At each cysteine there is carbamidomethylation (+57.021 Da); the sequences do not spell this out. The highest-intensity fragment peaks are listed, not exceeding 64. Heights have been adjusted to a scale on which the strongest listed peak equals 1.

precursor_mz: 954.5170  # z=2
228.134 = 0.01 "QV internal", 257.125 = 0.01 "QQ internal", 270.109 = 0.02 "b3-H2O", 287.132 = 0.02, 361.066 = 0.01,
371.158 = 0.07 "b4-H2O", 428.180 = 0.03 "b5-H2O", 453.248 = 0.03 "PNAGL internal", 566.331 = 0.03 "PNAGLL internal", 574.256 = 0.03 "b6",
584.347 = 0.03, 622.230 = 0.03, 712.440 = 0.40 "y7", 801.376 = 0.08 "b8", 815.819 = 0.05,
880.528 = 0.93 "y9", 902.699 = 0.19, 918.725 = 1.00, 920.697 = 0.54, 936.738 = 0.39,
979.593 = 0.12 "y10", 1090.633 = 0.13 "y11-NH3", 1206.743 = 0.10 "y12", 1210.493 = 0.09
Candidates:
#1 (+42.01)-SASTGQQVQVPAPNAGLLK: good
Mods: acetylation on the N-terminus
Theoretical neutral mass: 1907.0112 Da
Explained intensity: 46%
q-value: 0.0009
Order not fixed by the main ion series: S1-Q6, P11-A12, P13-K19

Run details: Taxon: Chlamydomonas reinhardtii. Sample details: material: isolated lipid droplets; treatment: nitrogen starvation; genotype: wild type. Proteolysis: trypsin. Mass spectrometer: Q Exactive HF.